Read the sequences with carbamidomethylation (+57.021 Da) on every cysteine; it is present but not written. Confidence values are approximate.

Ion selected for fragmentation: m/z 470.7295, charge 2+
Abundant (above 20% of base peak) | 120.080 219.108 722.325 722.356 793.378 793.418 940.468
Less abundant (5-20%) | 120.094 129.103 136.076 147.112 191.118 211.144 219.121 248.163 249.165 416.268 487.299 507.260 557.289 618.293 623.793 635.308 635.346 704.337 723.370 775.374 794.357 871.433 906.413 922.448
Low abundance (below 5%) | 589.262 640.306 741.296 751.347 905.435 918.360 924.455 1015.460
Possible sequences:
#1 FASQAGMTK (0.99)
Mass error: -4.2 ppm; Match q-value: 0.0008; Neutral mass: 939.444 Da; Residues whose order the peaks leave open: A5-M7
Peaks accounted for: [(120.08, "immonium F"), (129.10, "y1-H2O"), (147.11, "y1"), (191.12, "a2"), (248.16, "y2"), (507.26, "y5"), (618.29, "y6-NH3"), (635.31, "y6"), (704.34, "y7-H2O"), (722.36, "y7"), (775.37, "y8-H2O"), (793.38, "y8"), (794.36, "b8")]

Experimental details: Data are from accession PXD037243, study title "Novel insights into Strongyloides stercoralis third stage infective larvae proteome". Source organism: Strongyloides stercoralis. The sample was digested using trypsin. The instrument used was TripleTOF 5600.